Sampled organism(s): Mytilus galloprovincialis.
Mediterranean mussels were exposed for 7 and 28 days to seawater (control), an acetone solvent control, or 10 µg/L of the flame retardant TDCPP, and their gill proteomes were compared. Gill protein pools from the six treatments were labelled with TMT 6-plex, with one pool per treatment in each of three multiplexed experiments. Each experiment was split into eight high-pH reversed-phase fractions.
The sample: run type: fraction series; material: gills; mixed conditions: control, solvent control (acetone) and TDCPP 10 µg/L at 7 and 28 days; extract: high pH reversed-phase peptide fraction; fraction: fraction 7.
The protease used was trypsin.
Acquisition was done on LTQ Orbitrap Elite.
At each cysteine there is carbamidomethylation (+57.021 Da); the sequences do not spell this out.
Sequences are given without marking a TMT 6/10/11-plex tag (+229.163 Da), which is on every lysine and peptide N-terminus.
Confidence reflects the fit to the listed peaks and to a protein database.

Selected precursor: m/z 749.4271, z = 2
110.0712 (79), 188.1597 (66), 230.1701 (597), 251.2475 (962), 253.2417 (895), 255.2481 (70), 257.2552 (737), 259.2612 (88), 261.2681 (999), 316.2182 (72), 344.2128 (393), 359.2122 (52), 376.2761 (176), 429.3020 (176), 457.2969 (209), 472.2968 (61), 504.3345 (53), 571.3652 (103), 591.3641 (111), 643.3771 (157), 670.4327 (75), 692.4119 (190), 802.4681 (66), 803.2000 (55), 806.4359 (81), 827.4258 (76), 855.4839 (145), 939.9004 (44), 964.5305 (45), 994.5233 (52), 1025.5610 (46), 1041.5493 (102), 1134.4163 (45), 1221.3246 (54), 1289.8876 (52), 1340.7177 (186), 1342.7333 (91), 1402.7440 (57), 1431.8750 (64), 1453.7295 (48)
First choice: NIWYTSQK
Probability correct: 99%
PTMs: only the fixed ones | Molecular formula: C64[13C]8H110N14[15N]2O18 | Calculated monoisotopic mass: 1496.8393 Da | Share of listed intensity explained: 33% | Taxon: Mytilus galloprovincialis | Order taken from the database: none
Explained peaks: 230.1701 is intact tag; 316.2182 is a1; 344.2128 is b1; 376.2761 is y1; 429.3020 is a2; 457.2969 is b2; 504.3345 is y2; 591.3641 is y3; 643.3771 is b3; 692.4119 is y4; 806.4359 is b4; 855.4839 is y5; 994.5233 is b6; 1041.5493 is y6